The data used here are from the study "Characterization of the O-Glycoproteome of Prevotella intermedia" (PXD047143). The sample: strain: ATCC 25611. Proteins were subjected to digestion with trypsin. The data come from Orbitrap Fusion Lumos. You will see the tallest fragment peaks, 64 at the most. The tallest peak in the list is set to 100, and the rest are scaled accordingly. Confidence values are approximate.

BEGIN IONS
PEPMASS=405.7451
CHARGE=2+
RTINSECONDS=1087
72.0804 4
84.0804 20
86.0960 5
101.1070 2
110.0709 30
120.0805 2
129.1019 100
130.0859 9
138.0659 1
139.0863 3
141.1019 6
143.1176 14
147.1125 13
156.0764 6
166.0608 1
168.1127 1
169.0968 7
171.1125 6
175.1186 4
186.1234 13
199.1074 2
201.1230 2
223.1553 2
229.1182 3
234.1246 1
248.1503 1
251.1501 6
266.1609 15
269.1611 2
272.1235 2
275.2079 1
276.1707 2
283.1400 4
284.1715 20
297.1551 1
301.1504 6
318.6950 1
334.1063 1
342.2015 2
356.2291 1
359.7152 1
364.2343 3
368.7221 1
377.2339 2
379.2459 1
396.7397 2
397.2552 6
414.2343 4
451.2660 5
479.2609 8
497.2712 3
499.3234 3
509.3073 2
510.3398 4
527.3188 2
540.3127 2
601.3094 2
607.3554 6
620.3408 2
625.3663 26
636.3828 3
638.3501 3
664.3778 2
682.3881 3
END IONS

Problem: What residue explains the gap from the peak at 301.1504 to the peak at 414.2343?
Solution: The spacing of 113.0839 matches leucine or isoleucine (L/I), whose residue mass is 113.0841.

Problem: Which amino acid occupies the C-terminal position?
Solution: The residue is lysine (K).

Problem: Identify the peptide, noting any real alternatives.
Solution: GKDLLHK, probability 0.99

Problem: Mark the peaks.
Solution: {"147.11": "y1", "284.17": "y2", "397.26": "y3", "510.34": "y4", "625.37": "y5", "377.23": "y6^2", "186.12": "b2", "301.15": "b3", "414.23": "b4", "527.32": "b5", "664.38": "b6", "129.10": "y1-H2O", "130.09": "y1-NH3", "266.16": "y2-H2O", "379.25": "y3-H2O", "607.36": "y5-H2O", "368.72": "y6-NH3^2", "168.11": "b2-H2O", "169.10": "b2-NH3", "283.14": "b3-H2O", "199.11": "b4-NH3^2", "509.31": "b5-H2O", "499.32": "a5", "636.38": "a6", "396.74": "p-H2O^2", "342.20": "internal DLL", "364.23": "internal LLH", "479.26": "internal DLLH", "84.08": "imm K-NH3", "86.10": "imm L/I", "101.11": "imm K", "110.07": "imm H"}

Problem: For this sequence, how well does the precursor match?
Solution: Compared with the calculated m/z (405.7452), the error amounts to -0.4 ppm.

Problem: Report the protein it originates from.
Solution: Fructose-1,6-bisphosphatase class 3 (fbp, A0A2D3L4N5), residues 445 to 451.

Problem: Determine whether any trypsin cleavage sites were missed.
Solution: Yes; the enzyme missed 1, after K2.

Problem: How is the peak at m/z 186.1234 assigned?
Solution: The signal at m/z 186.1234 corresponds to b2, namely the first 2 residues (GK), charge 1+.